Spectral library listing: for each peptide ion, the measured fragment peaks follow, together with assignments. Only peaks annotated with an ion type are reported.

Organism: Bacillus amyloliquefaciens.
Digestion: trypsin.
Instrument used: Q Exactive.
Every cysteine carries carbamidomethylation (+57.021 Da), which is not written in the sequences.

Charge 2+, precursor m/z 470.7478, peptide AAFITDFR
115.087 ... 0.21 [a2+]
120.081 ... 1.00 [imm(F)]
143.081 ... 0.10 [b2+]
175.119 ... 0.09 [y1+]
322.187 ... 0.71 [y2+]
538.259 ... 0.27 [y4+]
651.341 ... 0.25 [y5+]
798.412 ... 0.18 [y6+]
P(correct): 0.99

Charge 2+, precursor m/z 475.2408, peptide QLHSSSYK
101.071 ... 0.10 [a1+]
101.107 ... 0.07 [imm(K)]
110.072 ... 0.54 [imm(H)]
129.102 ... 1.00 [y1-H2O+]
130.086 ... 0.37 [y1-NH3+]
136.076 ... 0.34 [imm(Y)]
147.113 ... 0.54 [y1+]
214.155 ... 0.22 [a2+]
224.138 ... 0.12 [b2-H2O+]
225.098 ... 0.07 [internal HS]
310.176 ... 0.09 [y2+]
354.669 ... 0.17 [y6++]
362.181 ... 0.13 [b3-NH3+]
449.215 ... 0.07 [b4-NH3+]
484.237 ... 0.11 [y4+]
571.271 ... 0.30 [y5+]
690.317 ... 0.08 [y6-H2O+]
708.331 ... 0.32 [y6+]
P(correct): 0.99

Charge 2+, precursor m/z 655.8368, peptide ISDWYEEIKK
129.103 ... 0.93 [y1-H2O+]
136.076 ... 0.97 [imm(Y)]
147.113 ... 0.20 [y1+]
159.092 ... 0.79 [imm(W)]
173.129 ... 0.71 [a2+]
201.124 ... 0.29 [b2+]
275.209 ... 0.29 [y2+]
293.115 ... 0.15 [internal YE]
298.141 ... 0.20 [b3-H2O+]
388.294 ... 0.20 [y3+]
389.147 ... 0.23 [internal SDW]
422.158 ... 0.52 [internal YEE]
517.335 ... 0.15 [y4+]
646.373 ... 0.22 [y5+]
809.445 ... 1.00 [y6+]
995.517 ... 0.56 [y7+]
1110.537 ... 0.73 [y8+]
1197.585 ... 0.97 [y9+]
P(correct): 0.99

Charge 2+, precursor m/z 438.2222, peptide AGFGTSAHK
101.071 ... 0.10 [a2+]
110.072 ... 0.17 [imm(H)]
120.081 ... 1.00 [imm(F)]
129.066 ... 0.08 [b2+]
129.102 ... 0.35 [y1-H2O+]
130.086 ... 0.08 [y1-NH3+]
147.113 ... 0.13 [y1+]
177.102 ... 0.19 [internal GF-CO]
205.097 ... 0.07 [internal GF]
266.160 ... 0.07 [y2-H2O+]
284.172 ... 0.13 [y2+]
291.652 ... 0.02 [y6-H2O++]
374.193 ... 0.06 [y7++]
402.701 ... 0.03 [y8++]
442.241 ... 0.06 [y4+]
543.288 ... 0.10 [y5+]
582.302 ... 0.12 [y6-H2O+]
600.311 ... 0.43 [y6+]
747.381 ... 0.07 [y7+]
804.395 ... 0.08 [y8+]
P(correct): 0.99